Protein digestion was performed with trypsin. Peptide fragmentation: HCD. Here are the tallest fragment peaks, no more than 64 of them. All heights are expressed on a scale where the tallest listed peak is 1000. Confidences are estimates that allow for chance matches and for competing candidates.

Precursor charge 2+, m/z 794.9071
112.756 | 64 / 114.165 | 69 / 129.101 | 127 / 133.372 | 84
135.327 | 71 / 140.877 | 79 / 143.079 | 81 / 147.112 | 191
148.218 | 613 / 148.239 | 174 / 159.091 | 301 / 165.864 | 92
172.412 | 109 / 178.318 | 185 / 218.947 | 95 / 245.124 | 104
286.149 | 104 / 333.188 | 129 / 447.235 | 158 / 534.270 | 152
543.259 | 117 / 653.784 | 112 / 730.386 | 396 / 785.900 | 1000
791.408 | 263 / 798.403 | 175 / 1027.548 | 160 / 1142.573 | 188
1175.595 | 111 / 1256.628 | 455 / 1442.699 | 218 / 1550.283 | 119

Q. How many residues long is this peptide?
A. Number of residues: 15.

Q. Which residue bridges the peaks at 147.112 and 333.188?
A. Between the peaks lies a gap of 186.076, matching tryptophan (W), for which the residue mass is 186.079.

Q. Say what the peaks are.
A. precursor-H2O^2 785.900 | b(13) 1256.628 | y(14)^2 730.386 | immonium W 159.091 | y(8) 791.408 | b(14) 1442.699 | y(1) 147.112 | b(11) 1142.573 | b(7) 798.403 | y(4) 447.235 | y(5) 534.270 | y(2) 333.188 | y(1)-H2O 129.101 | b(4) 543.259 | y(12) 1175.595 | b(2) 286.149

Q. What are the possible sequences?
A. ERQEAAIGSLSGGWK
Confidence: almost certain, 99%
Alternative assignments: -

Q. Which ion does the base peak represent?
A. That peak, m/z 785.900, is precursor-H2O^2: the whole peptide after loss of water.

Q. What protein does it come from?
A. Elongation factor 3 (Rt10032_c08g3424, A0A511KGA9, Rhodotorula toruloides), residues 567 to 581 (shared; other genes: 2).

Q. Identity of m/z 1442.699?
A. m/z 1442.699 is identified as b(14), representing the first 14 residues (ERQEAAIGSLSGGW), charge 1+.